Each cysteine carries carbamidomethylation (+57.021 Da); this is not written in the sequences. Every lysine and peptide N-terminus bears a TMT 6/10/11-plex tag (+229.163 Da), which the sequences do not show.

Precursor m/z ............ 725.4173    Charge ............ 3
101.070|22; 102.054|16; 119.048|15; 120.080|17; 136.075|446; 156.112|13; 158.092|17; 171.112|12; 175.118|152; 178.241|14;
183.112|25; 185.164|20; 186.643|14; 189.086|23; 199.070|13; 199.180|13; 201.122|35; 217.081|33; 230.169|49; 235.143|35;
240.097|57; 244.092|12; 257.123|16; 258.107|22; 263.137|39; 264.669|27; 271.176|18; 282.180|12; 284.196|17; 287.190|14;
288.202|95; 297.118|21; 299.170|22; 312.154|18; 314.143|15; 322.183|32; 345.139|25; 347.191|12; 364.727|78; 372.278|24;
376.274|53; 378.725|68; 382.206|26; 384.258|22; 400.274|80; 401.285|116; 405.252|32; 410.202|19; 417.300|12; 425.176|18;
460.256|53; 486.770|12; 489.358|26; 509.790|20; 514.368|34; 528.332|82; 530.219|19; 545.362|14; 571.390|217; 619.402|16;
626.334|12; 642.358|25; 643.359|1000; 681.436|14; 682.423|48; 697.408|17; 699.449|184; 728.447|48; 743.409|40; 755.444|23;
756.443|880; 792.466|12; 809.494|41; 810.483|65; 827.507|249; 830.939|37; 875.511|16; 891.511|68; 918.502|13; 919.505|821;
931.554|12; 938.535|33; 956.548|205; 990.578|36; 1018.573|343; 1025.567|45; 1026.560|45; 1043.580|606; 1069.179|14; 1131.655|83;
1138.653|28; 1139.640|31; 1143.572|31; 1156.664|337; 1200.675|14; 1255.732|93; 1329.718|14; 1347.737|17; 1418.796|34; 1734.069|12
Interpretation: GIQDIYVLSEQQGLLLR - 0.99
Elemental formula: C95[13C]4H165N24[15N]O29; Calculated mass: 2173.2310 Da; Cleavages seen: 16 of 16; Neutral mass: 2173.230 Da; Order taken from the database: none
Ion assignments:
101.07 → Q immonium
102.05 → E immonium
136.08 → Y immonium
158.09 → y1-NH3+
171.11 → internal-GL
175.12 → y1+
183.11 → internal-LS-H2O
189.09 → internal-SE-CO
199.07 → internal-SE-H2O
201.12 → internal-LS
217.08 → internal-SE
230.17 → whole tag
235.14 → internal-YV-CO
240.10 → internal-EQ-H2O
244.09 → internal-QD
257.12 → internal-QQ
258.11 → internal-EQ
263.14 → internal-YV
271.18 → y2-NH3+
284.20 → internal-GLL
287.19 → b1+
288.20 → y2+
299.17 → internal-QGL
314.14 → internal-QQG
345.14 → internal-SEQ
372.28 → a2+
384.26 → y3-NH3+
400.27 → b2+
401.29 → y3+
514.37 → y4+
528.33 → b3+
571.39 → y5+
626.33 → b4-NH3+
643.36 → b4+
682.42 → y6-NH3+
699.45 → y6+
728.45 → a5+
756.44 → b5+
810.48 → y7-NH3+
827.51 → y7+
891.51 → a6+
919.51 → b6+
938.54 → y8-H2O+
956.55 → y8+
990.58 → a7+
1018.57 → b7+
1025.57 → y9-H2O+
1026.56 → y9-NH3+
1043.58 → y9+
1131.66 → b8+
1138.65 → y10-H2O+
1139.64 → y10-NH3+
1156.66 → y10+
1200.68 → b9-H2O+
1255.73 → y11+
1329.72 → b10-H2O+
1347.74 → b10+
1418.80 → y12+

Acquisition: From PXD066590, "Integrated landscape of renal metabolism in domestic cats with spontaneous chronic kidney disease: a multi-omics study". The sample originates from Felis catus. Conditions of this sample: material: kidney cortex. Digestion was done with trypsin. Data were collected on Orbitrap Fusion Lumos.